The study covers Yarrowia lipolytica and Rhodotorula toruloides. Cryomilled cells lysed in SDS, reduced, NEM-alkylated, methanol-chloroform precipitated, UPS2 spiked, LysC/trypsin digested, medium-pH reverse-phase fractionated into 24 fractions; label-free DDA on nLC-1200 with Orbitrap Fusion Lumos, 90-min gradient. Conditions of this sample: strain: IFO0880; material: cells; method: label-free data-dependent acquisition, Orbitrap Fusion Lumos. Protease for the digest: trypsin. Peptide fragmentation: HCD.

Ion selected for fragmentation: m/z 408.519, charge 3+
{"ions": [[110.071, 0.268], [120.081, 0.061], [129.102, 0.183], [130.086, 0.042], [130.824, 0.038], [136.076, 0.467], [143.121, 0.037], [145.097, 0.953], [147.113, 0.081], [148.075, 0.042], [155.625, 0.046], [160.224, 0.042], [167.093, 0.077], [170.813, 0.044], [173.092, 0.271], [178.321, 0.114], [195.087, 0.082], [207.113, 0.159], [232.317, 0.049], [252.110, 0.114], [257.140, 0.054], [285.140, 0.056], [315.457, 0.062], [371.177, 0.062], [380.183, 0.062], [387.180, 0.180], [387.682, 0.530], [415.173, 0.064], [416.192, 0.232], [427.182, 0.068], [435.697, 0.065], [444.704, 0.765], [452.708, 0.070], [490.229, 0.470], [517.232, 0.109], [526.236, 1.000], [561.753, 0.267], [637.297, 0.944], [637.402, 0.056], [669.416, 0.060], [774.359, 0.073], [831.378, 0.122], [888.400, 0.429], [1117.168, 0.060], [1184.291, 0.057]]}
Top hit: TAYGGHFGREE (high, 99%)
Monoisotopic mass: 1222.5367 Da
Bond coverage: 7 of 10
Neutral mass: 1222.535 Da
Identified fragments: [(110.071, "immonium H"), (120.081, "immonium F"), (136.076, "immonium Y"), (145.097, "a2"), (167.093, "int. GH-CO"), (173.092, "b2"), (195.087, "int. GH"), (252.110, "int. GGH"), (387.682, "y6^2"), (415.173, "int. YGGH"), (416.192, "y7^2"), (435.697, "y8-H2O^2"), (444.704, "y8^2"), (490.229, "y4"), (517.232, "y9-H2O^2"), (526.236, "y9^2"), (561.753, "y10^2"), (637.297, "y5"), (774.359, "y6"), (831.378, "y7"), (888.400, "y8")]